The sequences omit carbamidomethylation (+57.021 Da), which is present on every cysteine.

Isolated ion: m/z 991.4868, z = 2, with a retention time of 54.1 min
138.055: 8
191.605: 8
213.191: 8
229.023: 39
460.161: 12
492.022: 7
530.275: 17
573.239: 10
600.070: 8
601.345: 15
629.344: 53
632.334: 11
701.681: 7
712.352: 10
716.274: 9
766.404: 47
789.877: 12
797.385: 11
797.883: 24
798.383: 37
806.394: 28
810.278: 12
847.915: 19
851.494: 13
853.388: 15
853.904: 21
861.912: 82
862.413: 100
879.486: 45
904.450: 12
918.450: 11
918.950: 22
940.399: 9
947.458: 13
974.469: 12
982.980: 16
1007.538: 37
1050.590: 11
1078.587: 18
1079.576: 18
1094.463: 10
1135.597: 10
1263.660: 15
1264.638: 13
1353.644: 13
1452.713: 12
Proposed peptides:
#1 MREIVHIQAGQCGNQIGA: 50%
#2 MREIVHLQAGQCGNQIGA: 50%
Peak annotations, taking the likeliest candidate: 862.413 b15++ M+1 | 861.912 b15++ | 629.344 b5 | 766.404 b6 | 879.486 b7 | 1007.538 b8 | 798.383 b14++ M+1 | 797.883 b14++ | 918.950 b16++ M+1 | 847.915 y16++ | 1078.587 b9 | 530.275 b4 | 982.980 prec-NH3++ | 601.345 a5 | 1263.660 b11 | 853.388 b15-NH3++ | 851.494 a7 | 1353.644 y13 | 1452.713 y14 | 460.161 int. QCGN | 918.450 b16++ | 632.334 b11++ | 1050.590 a9 | 712.352 b12++ | 1135.597 b10

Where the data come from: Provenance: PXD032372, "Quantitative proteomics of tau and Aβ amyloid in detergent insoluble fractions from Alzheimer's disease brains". The biological source of the sample is Homo sapiens. Experimental condition: material: frontal cortex; clinical group: Alzheimer's disease. enzyme=Lys-N. The measurements used Orbitrap Eclipse as the mass spectrometer and HCD for fragmentation.